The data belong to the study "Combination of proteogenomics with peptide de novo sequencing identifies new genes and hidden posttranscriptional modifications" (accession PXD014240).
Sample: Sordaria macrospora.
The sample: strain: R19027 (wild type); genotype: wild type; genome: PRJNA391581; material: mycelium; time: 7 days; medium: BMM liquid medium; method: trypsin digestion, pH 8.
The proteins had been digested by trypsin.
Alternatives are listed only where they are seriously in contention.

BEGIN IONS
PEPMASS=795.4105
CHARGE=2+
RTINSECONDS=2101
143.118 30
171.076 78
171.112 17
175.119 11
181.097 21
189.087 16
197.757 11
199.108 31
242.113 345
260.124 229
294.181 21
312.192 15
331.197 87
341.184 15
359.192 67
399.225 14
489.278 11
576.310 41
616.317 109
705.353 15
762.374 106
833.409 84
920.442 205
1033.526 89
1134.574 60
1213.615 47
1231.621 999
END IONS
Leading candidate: STAVPTLSAGESSQVR (prob. 0.99)
PTMs: none; Calculated mass: 1588.8057 Da
Identified fragments: 143.118 AV-CO internal, 171.076 b2-H2O, 171.112 AV internal, 175.119 y1, 181.097 PT-H2O internal, 189.087 b2, 199.108 PT internal, 242.113 b3-H2O, 260.124 b3, 294.181 PTL-H2O internal, 312.192 PTL internal, 331.197 a4, 341.184 b4-H2O, 359.192 b4, 399.225 PTLS internal, 489.278 y4, 576.310 y5, 616.317 y12 2+, 705.353 y6, 762.374 y7, 833.409 y8, 920.442 y9, 1033.526 y10, 1134.574 y11, 1213.615 y12-H2O, 1231.621 y12